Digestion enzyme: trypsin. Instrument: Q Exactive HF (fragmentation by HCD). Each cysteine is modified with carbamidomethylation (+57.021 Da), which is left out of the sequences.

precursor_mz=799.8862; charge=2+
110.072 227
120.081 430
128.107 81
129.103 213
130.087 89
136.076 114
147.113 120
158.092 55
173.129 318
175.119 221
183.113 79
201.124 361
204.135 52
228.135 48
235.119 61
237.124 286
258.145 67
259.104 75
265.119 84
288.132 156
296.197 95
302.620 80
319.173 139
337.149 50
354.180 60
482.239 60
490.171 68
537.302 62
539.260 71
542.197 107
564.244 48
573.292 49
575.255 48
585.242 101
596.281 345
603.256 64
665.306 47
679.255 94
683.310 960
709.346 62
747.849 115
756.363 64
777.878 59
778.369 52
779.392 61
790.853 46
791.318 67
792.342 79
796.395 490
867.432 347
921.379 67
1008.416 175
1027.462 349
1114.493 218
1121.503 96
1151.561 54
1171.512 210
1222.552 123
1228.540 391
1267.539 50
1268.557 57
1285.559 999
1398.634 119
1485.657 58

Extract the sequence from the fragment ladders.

The precursor, m/z 799.8862 with charge state 2+, has neutral mass 1597.758 Da.

Start at 19.018 (water plus a proton) and follow the y series from the C-terminus:
y1 175.119: +156.101 = R
y3 319.173: +144.054 = a gap that may be G + S (this step gives no order)
y4 482.239: +163.066 = Y
y5 539.260: +57.021 = G
y6 596.281: +57.021 = G
y7 683.310: +87.029 = S
y8 796.395: +113.085 = L/I
y9 867.432: +71.037 = A
y10 1027.462: +160.030 = C(+57.02)
y11 1114.493: +87.031 = S
y12 1171.512: +57.019 = G
y13 1228.540: +57.028 = G
y14 1285.559: +57.019 = G
y15 1398.634: +113.075 = L/I
y16 1485.657: +87.023 = S
Whole peptide (MH+) minus the last y ion: 113.11 = L/I

The steps fix LSLGGGSCALSGGY<144.054>R, where a mass stands for residues that they leave open. I and L are not distinguished.

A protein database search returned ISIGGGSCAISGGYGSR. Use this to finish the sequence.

GS accounts for the 144.054 gap (calc. 144.053).
The peptide's calculated mass is 1597.752 Da.

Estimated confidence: 99%
Fragment annotation: [(136.076, "imm Y"), (158.092, "y1-17"), (173.129, "a2"), (175.119, "y1"), (183.113, "b2-18"), (201.124, "b2"), (228.135, "int. IGG"), (258.145, "int. SIG"), (259.104, "int. GGGS"), (296.197, "b3-18"), (319.173, "y3"), (482.239, "y4"), (539.260, "y5"), (596.281, "y6"), (665.306, "y7-18"), (683.310, "y7"), (796.395, "y8"), (867.432, "y9"), (1027.462, "y10"), (1114.493, "y11"), (1171.512, "y12"), (1228.540, "y13"), (1267.539, "y14-18"), (1285.559, "y14"), (1398.634, "y15"), (1485.657, "y16")]